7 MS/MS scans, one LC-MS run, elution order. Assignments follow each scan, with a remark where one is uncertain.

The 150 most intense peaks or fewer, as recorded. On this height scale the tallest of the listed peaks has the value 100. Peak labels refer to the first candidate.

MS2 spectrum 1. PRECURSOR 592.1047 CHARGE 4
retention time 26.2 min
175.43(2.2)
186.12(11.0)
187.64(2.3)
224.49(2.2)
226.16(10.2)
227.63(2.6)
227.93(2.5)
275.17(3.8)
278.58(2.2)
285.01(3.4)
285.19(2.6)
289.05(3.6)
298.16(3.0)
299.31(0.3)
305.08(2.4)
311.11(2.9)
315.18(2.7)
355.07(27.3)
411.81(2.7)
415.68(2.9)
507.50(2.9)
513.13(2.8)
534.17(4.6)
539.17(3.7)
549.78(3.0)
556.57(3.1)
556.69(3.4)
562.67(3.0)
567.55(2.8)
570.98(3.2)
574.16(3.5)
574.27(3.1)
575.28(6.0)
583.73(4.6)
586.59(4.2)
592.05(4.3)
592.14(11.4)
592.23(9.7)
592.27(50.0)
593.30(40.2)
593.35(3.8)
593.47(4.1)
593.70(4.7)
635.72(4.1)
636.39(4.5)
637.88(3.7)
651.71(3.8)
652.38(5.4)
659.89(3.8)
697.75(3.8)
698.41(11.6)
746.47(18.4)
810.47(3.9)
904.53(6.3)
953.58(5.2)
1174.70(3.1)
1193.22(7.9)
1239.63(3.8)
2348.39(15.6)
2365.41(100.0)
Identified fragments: none
Peptide call: not identified

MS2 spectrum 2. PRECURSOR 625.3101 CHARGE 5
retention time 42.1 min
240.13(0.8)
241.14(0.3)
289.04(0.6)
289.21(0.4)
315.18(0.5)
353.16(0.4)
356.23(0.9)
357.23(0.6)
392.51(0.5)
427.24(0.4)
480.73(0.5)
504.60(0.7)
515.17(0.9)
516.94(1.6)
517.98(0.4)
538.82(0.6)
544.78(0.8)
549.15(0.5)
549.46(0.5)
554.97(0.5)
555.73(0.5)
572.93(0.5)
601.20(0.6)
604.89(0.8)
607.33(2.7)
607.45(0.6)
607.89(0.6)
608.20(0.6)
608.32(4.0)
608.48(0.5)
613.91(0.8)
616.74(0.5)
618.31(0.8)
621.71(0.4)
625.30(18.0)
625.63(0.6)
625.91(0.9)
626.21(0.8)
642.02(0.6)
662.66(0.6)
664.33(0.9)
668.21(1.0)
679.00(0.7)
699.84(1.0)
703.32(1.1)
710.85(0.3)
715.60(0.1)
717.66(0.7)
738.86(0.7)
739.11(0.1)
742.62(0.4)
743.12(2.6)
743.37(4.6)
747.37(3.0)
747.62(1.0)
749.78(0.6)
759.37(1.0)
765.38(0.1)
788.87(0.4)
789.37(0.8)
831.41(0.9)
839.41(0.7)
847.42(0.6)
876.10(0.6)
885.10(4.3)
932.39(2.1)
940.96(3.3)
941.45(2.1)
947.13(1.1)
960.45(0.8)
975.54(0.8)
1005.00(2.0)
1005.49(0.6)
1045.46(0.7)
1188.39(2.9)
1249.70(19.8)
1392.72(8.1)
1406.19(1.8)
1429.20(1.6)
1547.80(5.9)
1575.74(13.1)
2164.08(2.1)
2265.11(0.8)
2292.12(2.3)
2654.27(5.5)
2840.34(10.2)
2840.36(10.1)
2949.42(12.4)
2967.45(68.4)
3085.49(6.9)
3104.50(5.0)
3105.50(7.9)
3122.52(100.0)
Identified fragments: b8(2+) (480.73) | b9(2+) (544.78) | parent-H2O(5+) (621.71) | y15(3+) (679.00) | b6 (703.32) | b7 (831.41) | b20(3+) (839.41) | b21(3+) (885.10) | b22(3+) (947.13) | b8 (960.45) | y12 (1547.80) | b12 (1575.74) | y17 (2292.12) | b23-H2O (2949.42) | b23 (2967.45) | parent (3122.52)
Peptide call: SREWSGKEKWWDGQRDRKAEHWKH
Estimated confidence: high
Molecular formula: C139H200N46O38
Bond coverage: 9 of 23
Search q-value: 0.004
Order taken from the database: S1-G6, W10-D12, G13-E20

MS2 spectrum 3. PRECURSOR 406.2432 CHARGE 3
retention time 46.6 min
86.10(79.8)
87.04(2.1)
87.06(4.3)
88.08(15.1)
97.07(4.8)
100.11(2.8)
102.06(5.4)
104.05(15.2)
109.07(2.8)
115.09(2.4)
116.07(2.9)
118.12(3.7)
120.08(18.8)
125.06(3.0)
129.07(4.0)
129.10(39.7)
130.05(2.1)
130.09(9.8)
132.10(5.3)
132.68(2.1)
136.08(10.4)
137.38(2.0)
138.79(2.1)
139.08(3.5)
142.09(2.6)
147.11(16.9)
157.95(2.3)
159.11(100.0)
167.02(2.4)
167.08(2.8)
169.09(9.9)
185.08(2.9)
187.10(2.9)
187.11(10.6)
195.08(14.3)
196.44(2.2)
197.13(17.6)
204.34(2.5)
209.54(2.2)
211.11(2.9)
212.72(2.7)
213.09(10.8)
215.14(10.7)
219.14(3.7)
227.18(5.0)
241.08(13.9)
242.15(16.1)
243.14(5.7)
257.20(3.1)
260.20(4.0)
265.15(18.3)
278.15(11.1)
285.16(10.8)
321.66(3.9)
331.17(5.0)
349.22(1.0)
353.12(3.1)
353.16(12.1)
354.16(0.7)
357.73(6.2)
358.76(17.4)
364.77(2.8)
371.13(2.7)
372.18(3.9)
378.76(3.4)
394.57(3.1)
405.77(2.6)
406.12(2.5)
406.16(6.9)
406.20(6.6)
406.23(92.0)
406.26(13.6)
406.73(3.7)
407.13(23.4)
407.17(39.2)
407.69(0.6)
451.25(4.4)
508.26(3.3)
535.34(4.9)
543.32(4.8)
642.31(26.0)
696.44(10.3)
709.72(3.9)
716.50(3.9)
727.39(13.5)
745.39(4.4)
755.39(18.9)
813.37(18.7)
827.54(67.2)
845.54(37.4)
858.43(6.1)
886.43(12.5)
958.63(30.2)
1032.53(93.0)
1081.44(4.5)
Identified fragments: Imm-L/I (86.10) | a1 (102.06) | y1 (132.10) | b2-H2O (241.08) | y2 (260.20) | y6(2+) (358.76) | b3 (372.18) | y9-H2O(2+) (535.34) | b9(2+) (543.32) | y6 (716.50) | y7-H2O (827.54) | y7 (845.54) | y8 (958.63)
Peptide call: EEIESLKKKL
Estimated confidence: moderate

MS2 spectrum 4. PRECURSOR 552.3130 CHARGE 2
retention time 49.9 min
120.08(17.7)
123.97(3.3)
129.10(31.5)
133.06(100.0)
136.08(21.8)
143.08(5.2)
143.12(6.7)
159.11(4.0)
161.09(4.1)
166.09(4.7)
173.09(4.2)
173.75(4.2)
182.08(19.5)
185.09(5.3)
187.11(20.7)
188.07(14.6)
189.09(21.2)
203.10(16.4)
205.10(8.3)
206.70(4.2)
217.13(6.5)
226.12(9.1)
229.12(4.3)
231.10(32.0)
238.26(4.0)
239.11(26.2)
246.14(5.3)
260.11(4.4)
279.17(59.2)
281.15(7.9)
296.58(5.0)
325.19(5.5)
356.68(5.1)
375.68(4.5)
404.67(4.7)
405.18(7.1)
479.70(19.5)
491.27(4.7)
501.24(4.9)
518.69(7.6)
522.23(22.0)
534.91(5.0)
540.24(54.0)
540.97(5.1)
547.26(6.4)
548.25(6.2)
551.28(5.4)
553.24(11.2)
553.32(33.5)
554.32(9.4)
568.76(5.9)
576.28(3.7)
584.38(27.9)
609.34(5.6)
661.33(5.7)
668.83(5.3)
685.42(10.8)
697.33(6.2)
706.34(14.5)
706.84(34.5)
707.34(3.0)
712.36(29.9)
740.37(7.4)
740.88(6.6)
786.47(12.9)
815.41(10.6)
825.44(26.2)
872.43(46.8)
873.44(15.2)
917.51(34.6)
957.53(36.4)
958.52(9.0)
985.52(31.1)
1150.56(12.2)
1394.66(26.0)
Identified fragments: none
Peptide call: unidentified

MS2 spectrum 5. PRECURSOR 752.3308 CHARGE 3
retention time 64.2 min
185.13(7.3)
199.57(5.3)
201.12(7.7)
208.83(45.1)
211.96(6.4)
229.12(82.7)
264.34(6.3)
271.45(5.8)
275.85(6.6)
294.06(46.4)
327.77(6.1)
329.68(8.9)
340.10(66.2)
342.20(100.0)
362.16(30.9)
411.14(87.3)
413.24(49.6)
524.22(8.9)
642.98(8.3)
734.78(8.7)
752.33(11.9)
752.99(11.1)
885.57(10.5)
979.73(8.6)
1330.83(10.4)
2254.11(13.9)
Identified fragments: none
Peptide call: unassigned

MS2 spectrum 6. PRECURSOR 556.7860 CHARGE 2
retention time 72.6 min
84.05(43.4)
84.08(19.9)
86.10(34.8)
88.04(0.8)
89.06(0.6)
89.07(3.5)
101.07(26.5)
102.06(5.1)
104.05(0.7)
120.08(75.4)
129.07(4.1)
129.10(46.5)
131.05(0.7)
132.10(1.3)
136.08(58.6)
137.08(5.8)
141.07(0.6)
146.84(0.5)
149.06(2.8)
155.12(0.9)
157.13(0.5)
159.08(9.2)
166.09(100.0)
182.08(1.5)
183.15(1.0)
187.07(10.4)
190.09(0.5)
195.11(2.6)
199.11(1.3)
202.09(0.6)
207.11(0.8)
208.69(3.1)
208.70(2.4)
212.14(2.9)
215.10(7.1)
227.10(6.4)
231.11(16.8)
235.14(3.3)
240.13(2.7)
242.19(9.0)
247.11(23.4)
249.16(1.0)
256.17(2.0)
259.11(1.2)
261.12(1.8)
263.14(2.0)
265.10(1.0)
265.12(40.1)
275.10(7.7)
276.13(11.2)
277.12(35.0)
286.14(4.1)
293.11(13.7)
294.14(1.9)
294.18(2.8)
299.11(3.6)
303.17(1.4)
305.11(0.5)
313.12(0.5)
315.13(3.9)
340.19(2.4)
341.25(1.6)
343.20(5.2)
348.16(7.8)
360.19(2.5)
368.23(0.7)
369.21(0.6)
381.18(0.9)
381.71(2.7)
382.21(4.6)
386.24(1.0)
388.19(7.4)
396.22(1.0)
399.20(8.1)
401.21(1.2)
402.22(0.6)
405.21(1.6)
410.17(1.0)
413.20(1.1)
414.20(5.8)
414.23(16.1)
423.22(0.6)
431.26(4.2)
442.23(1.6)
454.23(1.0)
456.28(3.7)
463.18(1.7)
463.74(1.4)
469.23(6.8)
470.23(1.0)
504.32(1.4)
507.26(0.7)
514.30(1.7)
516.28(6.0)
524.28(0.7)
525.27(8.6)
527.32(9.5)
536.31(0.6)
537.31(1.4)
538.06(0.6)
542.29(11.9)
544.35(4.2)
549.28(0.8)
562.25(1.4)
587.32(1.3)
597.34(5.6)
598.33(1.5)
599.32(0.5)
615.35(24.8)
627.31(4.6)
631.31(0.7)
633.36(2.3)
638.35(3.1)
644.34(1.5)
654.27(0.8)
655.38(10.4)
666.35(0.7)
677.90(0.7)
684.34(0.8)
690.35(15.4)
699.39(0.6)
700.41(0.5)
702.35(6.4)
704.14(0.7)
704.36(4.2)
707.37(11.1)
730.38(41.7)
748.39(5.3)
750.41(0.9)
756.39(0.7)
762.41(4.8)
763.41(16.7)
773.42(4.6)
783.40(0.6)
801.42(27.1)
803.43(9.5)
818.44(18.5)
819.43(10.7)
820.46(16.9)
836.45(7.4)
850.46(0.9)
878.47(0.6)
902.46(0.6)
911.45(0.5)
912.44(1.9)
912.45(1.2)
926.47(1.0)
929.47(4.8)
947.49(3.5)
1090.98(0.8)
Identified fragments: none
Peptide call: no peptide assigned

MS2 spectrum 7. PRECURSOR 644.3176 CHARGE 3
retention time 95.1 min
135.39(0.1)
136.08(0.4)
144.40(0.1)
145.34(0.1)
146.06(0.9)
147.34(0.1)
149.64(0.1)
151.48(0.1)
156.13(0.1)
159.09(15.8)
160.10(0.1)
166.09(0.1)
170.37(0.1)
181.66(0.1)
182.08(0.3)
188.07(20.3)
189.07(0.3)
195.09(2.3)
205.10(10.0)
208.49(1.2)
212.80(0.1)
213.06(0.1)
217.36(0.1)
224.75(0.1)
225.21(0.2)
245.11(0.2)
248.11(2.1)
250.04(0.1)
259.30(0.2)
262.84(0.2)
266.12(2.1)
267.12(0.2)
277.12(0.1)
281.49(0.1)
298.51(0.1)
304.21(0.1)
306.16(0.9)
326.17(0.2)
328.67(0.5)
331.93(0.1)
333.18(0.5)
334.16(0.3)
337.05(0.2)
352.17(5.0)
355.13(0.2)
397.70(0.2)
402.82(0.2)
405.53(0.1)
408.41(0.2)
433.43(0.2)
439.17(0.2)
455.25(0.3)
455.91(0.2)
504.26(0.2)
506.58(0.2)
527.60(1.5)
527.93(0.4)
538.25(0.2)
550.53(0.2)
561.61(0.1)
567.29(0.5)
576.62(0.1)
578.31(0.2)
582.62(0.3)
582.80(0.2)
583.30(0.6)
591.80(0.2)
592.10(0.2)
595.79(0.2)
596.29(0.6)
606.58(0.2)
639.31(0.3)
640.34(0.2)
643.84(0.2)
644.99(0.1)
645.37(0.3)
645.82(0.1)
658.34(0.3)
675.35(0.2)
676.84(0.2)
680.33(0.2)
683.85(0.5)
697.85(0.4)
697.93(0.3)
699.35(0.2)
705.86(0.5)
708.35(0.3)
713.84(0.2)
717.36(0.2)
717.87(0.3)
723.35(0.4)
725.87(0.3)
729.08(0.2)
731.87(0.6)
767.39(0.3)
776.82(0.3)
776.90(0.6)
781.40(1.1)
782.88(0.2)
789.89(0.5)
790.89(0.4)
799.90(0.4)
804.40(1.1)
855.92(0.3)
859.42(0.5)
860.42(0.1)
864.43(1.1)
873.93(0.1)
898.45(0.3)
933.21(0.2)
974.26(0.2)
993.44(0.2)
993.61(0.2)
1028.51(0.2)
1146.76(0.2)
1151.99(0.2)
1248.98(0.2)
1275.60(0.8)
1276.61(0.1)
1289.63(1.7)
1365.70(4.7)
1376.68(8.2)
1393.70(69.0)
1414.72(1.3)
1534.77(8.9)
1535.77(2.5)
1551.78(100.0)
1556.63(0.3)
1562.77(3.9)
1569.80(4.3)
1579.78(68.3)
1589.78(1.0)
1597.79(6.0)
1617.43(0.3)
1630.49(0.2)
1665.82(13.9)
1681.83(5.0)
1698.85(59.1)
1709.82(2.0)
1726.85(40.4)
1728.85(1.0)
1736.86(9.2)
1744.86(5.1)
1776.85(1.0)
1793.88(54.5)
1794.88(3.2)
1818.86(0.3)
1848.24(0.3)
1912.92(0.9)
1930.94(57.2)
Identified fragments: Imm-W (159.09) | Imm-W M+1 (160.10) | b2 (195.09) | y1 (205.10) | b3-H2O (248.11) | b3 (266.12) | b6(2+) (328.67) | y2-H2O (334.16) | y2 (352.17) | b8(2+) (455.25) | y3 (538.25) | b10-H2O(2+) (582.80) | b10-NH3(2+) (583.30) | b10(2+) (591.80) | b6-NH3 (639.31) | y9 (1275.60) | y9 M+1 (1276.61) | a12 (1365.70) | b12-NH3 (1376.68) | b12 (1393.70) | a13 (1551.78) | b13 (1579.78) | y12 (1665.82) | a14 (1698.85) | b14-NH3 (1709.82) | b14 (1726.85) | y13 (1736.86) | y14-NH3 (1776.85) | y14 (1793.88) | y14 M+1 (1794.88) | parent (1930.94)
Peptide call: HGAPHRPRWSPNWFW
Estimated confidence: high
Molecular formula: C93H119N29O18
Bond coverage: 9 of 14
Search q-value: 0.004
Order taken from the database: P4-R6, P7-R8, W9-S10, P11-N12

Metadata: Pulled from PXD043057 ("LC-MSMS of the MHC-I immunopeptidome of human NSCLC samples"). The biological source of the sample is Homo sapiens. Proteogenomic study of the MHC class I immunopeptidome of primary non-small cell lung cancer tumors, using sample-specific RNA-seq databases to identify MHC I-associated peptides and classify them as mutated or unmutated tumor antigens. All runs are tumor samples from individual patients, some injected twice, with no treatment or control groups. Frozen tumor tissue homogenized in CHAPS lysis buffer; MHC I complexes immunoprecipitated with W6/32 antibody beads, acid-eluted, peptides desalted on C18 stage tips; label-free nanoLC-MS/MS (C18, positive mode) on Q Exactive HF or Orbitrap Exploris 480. Experimental condition: material: lung tumor tissue; clinical group: non-small cell lung carcinoma; extract: MHC class I immunoprecipitation (W6/32), eluted peptides. Prep note: protease digestion skipped.